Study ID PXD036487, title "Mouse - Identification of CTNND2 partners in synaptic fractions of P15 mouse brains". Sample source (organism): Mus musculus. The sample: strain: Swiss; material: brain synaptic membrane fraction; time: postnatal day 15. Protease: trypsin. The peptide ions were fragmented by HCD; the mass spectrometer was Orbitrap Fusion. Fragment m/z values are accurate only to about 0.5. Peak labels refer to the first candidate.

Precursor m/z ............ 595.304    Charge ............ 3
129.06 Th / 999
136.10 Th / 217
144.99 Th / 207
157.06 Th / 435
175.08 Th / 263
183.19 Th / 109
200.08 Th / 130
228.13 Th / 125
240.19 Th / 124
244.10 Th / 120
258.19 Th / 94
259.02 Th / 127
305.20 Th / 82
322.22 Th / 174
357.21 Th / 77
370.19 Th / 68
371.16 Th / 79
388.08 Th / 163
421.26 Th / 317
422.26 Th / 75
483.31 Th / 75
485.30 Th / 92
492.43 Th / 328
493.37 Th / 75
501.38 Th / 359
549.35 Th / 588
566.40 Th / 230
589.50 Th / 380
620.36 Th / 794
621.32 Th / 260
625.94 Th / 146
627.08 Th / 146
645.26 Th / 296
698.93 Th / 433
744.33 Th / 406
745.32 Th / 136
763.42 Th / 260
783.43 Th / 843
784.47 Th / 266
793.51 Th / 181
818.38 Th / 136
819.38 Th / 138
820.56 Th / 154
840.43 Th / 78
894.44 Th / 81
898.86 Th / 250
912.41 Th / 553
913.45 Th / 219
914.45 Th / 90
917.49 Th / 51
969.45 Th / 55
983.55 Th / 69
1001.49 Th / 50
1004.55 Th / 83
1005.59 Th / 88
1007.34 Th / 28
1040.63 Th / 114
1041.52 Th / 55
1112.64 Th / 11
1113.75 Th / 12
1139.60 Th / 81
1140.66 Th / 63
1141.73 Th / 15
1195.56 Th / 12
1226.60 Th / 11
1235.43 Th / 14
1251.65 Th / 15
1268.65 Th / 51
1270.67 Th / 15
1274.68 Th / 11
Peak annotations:
136.10 Y immonium
144.99 b(2)+
157.06 y(1)-H2O+
175.08 y(1)+
259.02 b(3)+
305.20 y(2)-NH3+
322.22 y(2)+
370.19 b(4)-H2O+
371.16 b(4)-NH3+
388.08 b(4)+
421.26 y(3)+
422.26 y(3)+ isotope
492.43 b(9)-H2O++
501.38 b(9)++
549.35 y(4)+
566.40 y(14)+++
589.50 precursor-H2O+++
620.36 y(5)+
621.32 y(5)+ isotope
625.94 y(10)-H2O++
645.26 b(6)+
698.93 y(11)++
744.33 b(7)+
745.32 b(7)+ isotope
763.42 y(12)++
783.43 y(6)+
784.47 y(6)+ isotope
820.56 y(13)++
894.44 y(7)-H2O+
912.41 y(7)+
913.45 y(7)+ isotope
983.55 b(9)-H2O+
1001.49 b(9)+
1040.63 y(8)+
1041.52 y(8)+ isotope
1139.60 y(9)+
1140.66 y(9)+ isotope
1268.65 y(10)+
First choice: SGNEKEVKEYAQVFR - confident, 99%
Calculated mass: 1782.8901 Da | Intensity explained: 73% | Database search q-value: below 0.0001 | Order not fixed by the main ion series: none